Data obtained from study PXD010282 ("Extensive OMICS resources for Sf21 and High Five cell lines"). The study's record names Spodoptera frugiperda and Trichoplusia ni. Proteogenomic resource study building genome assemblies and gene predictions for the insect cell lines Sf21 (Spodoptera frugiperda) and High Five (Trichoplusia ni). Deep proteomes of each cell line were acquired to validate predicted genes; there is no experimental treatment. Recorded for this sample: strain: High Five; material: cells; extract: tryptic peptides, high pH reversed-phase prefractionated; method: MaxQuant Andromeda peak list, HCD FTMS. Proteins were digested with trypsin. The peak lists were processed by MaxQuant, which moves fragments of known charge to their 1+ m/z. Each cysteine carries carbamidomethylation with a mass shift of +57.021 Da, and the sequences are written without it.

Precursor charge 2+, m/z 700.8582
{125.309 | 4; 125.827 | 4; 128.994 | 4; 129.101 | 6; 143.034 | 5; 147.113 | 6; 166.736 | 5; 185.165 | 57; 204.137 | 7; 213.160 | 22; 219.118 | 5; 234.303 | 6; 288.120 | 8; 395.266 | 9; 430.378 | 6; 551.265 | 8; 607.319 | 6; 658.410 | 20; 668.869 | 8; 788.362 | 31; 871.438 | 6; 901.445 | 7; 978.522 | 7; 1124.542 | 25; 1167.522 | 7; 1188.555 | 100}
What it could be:
- LVSAELHEVM[Oxidation]EK [secure, 99%]
Cleavages seen: 6 of 11
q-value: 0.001
Protein match: Small subunit processome component 20 homolog (LOC113494703, A0A7E5VKX4)
Residues: 2229-2240
Marked peaks: 147.113 y1 | 788.362 y6 | 901.445 y7 | 551.265 y9++ | 1188.555 y10 | 213.160 b2 | 978.522 b9 | 129.101 y1-H2O | 185.165 a2 | 288.120 SAE internal